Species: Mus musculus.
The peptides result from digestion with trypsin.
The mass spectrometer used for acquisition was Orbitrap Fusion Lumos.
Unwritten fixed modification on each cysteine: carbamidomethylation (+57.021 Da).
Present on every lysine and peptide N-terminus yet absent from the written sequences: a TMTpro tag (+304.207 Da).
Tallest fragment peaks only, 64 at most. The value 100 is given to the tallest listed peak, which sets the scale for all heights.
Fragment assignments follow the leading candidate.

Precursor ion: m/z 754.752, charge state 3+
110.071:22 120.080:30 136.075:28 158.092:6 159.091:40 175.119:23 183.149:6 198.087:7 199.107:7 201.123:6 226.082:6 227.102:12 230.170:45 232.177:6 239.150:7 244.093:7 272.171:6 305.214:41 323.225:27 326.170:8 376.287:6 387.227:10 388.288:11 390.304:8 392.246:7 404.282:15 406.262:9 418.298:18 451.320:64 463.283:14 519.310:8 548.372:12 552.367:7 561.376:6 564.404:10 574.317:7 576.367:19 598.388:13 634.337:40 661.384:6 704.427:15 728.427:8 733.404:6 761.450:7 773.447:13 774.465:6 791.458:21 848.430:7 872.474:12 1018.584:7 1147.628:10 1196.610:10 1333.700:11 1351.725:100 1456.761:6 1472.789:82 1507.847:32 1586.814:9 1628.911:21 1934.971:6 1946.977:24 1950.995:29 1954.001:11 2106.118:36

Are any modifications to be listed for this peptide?
Negative.

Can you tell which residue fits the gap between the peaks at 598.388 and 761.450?
The spacing of 163.062 matches tyrosine (Y), whose residue mass is 163.063.

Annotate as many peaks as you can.
120.080: imm. F | 136.075: imm. Y | 159.091: imm. W | 305.214: tag ion | 326.170: internal-PEV | 376.287: a1 | 404.282: b1 | 451.320: y1 | 519.310: b2 | 598.388: y2 | 634.337: b3 | 733.404: b4 | 761.450: y3 | 872.474: y11 2+ | 1628.911: y10

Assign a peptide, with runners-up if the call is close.
1. VDDVRPEVTWYFK | 99%

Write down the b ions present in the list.
b1, b2, b3 and b4.